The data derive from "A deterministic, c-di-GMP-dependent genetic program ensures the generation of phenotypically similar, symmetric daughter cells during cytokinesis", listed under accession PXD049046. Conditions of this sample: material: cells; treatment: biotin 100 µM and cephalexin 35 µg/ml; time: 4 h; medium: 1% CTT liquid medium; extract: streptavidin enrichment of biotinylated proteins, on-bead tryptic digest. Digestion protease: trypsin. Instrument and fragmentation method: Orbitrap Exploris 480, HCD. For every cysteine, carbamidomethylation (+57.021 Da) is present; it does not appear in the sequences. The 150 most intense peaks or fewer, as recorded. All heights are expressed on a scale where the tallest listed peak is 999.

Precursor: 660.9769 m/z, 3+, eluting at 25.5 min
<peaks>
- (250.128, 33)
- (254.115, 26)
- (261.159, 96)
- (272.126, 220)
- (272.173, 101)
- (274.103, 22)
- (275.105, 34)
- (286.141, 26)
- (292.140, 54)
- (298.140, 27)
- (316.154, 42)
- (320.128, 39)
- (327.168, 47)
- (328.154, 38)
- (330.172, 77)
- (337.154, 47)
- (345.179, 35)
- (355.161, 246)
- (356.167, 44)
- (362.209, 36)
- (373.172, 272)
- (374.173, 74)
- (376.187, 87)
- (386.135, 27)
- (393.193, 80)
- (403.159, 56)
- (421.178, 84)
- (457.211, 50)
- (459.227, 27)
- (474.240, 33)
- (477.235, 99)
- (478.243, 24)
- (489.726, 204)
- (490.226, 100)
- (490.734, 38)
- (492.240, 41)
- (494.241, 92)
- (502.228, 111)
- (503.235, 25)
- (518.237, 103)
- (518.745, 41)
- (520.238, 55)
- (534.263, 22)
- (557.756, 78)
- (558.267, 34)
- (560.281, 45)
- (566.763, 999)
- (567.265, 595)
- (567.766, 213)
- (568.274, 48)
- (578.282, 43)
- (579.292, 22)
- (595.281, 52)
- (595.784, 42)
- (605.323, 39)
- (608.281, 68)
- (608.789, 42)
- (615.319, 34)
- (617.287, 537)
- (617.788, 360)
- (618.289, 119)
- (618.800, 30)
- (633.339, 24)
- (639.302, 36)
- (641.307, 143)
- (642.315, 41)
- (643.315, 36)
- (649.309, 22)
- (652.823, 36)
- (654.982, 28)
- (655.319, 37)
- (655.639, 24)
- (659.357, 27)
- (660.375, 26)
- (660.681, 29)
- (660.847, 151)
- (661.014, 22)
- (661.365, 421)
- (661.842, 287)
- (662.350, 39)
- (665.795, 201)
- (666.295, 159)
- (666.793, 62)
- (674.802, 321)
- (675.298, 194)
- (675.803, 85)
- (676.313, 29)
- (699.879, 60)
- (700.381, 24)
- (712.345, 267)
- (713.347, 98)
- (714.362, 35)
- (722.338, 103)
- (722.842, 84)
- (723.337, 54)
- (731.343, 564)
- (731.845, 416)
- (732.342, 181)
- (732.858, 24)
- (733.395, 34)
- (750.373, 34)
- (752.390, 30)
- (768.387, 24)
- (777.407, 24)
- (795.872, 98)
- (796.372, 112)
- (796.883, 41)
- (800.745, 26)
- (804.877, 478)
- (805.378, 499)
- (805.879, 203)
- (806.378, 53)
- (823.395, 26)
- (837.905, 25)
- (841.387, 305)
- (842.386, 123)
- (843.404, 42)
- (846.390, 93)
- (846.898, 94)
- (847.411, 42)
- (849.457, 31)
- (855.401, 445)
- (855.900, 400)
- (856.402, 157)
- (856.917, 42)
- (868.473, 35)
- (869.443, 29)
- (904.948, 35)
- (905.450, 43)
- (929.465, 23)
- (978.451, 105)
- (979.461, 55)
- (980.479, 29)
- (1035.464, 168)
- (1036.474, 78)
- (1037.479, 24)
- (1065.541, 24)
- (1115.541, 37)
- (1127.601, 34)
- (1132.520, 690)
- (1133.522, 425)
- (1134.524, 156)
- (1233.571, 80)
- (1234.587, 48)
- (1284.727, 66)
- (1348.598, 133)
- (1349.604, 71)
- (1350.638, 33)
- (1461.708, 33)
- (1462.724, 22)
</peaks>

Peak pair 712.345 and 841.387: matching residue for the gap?
That is a gap of 129.042, so it matches glutamate (E) (residue mass 129.043).

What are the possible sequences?
GDVTFLDTPGHEAFTSMR - 99%

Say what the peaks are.
566.763 y10^2, 1132.520 y10, 567.265 y10^2 13C, 731.343 y13^2, 617.287 y11^2, 805.378 y14^2 13C, 804.877 y14^2, 855.401 y15^2, 1133.522 y10 13C, 731.845 y13^2 13C, 855.900 y15^2 13C, 617.788 y11^2 13C, 674.802 y12^2, 841.387 y7, 373.172 b4, 712.345 y6, 355.161 b4-18, 272.126 b3, 567.766 y10^2 13C2, 489.726 y8^2, 805.879 y14^2 13C2, 665.795 y12-18^2, 675.298 y12^2 13C, 732.342 y13^2 13C2, 1035.464 y9, 666.295 y12-18^2 13C, 856.402 y15^2 13C2, 1134.524 y10 13C2, 641.307 y5, 1348.598 y12, 842.386 y7 13C, 618.289 y11^2 13C2, 796.372 y14-18^2 13C, 502.228 b5-18, 978.451 y8, 722.338 y13-18^2, 518.237 y9^2, 490.226 y8^2 13C, 477.235 internal TFLD, 713.347 y6 13C, 795.872 y14-18^2, 261.159 internal FL, 846.898 y15-18^2 13C, 846.390 y15-18^2, 494.241 y4, 376.187 internal FLD, 675.803 y12^2 13C2, 722.842 y13-18^2 13C, 1233.571 y11, 393.193 y3, 557.756 y10-18^2, 1036.474 y9 13C, 374.173 b4 13C, 1349.604 y12 13C, 608.281 y11-18^2, 666.793 y12-18^2 13C2, 520.238 b5, 979.461 y8 13C, 292.140 internal PGH, 723.337 y13-18^2 13C2, 806.378 y14^2 13C3, 356.167 b4-18 13C, 608.789 y11-18^2 13C, 642.315 y5 13C, 320.128 internal TSM, 362.209 internal TFL, 345.179 a4, 615.319 b6-18, 254.115 b3-18, 503.235 b5-18 13C, 1037.479 y9 13C2, 478.243 internal TFLD 13C

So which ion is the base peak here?
The peak at m/z 566.763 is assigned to y10^2, which represents the last 10 residues (PGHEAFTSMR), charge 2+.

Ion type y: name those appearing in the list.
y3, y4, y5, y6, y7, y8, y9, y10, y11, y12, y13, y14 and y15.

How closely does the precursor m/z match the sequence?
Theory gives m/z 660.9755; the error is then +2.1 ppm.